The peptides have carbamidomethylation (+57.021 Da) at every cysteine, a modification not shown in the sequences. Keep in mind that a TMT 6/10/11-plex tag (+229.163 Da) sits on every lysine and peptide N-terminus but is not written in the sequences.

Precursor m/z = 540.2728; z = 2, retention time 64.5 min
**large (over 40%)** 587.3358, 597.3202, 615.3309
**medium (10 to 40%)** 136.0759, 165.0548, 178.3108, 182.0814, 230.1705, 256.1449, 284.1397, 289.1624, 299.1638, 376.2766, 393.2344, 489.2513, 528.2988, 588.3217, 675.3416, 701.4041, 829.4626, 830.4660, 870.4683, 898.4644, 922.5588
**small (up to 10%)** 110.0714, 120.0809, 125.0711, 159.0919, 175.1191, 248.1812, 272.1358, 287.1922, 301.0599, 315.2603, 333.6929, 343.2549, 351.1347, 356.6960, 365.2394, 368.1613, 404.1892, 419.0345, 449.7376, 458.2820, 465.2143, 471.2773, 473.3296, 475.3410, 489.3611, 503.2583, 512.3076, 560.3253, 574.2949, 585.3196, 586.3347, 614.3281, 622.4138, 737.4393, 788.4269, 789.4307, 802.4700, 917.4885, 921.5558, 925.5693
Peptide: GPSGSPWY, probability 99%
Formula: C48[13C]4H71N10[15N]O14
Measured neutral mass: 1078.531 Da
Cleavage: one end was not made by the enzyme
Order not shown by the fragments: P2-S3
Matched peaks: {"Y immonium": 136.0759, "W immonium": 159.0919, "y1": 182.0814, "whole tag": 230.1705, "b1": 287.1922, "y2": 368.1613, "y3": 465.2143, "b3": 471.2773, "b4": 528.2988, "a5": 587.3358, "b5-H2O": 597.3202, "b5": 615.3309, "a7": 870.4683, "b7": 898.4644}

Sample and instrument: The biological material was derived from Arabidopsis thaliana. Experimental condition: strain: Col-4; material: seedlings; genotype: wild type; medium: half-strength Murashige and Skoog, 1% sucrose, agar; fraction: 5. The protease here was trypsin. The instrument in this experiment was Orbitrap Fusion Lumos; ions were fragmented by HCD.